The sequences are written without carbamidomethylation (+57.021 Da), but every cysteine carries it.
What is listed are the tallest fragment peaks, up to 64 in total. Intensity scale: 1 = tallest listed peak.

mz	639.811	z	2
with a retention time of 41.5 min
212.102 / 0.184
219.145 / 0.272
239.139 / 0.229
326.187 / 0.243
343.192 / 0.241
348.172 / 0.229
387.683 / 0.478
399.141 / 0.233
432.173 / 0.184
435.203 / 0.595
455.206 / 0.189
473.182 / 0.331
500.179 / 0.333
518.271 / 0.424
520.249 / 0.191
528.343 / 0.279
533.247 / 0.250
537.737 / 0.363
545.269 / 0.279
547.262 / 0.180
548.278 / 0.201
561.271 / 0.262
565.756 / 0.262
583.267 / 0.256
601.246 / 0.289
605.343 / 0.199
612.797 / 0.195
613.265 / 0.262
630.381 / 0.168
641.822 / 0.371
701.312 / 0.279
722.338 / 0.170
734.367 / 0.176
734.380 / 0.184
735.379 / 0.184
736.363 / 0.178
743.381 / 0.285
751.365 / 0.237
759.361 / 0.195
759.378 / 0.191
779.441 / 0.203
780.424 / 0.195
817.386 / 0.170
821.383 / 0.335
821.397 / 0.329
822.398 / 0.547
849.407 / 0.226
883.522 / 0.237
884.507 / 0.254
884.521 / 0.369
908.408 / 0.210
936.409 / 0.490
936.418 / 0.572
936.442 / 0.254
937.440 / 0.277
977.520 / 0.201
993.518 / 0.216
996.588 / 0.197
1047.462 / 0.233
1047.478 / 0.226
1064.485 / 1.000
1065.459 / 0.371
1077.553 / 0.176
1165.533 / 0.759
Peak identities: 435.203 [y(3)], 548.278 [y(4)], 734.367 [y(5)], 821.397 [y(6)], 936.418 [y(7)], 1064.485 [y(8)], 1165.533 [y(9)], 583.267 [y(9)^2], 343.192 [b(3)], 1047.462 [y(8)-NH3], 432.173 [TQDS internal]
Putative IDs:
1. ITQDSWIEMR (confidence 99%)
Modifications: none; Chemical formula: C55H87N15O18S; Monoisotopic mass: 1277.6074 Da; Backbone bonds with an ion: 7 of 9; Protein match: Zinc-ribbon domain-containing protein (NEF87_003726, A0ABY6HV97); Precursor neutral mass: 1277.607 Da

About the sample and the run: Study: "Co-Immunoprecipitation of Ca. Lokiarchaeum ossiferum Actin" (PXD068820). The specimen is from Candidatus Lokiarchaeum ossiferum. Sample details: material: formaldehyde-crosslinked cell lysate; treatment: anti-Lokiactin antibody pull-down; extract: immunoprecipitation, on-bead digest. Protein cleavage by trypsin. Instrument for these spectra: timsTOF HT.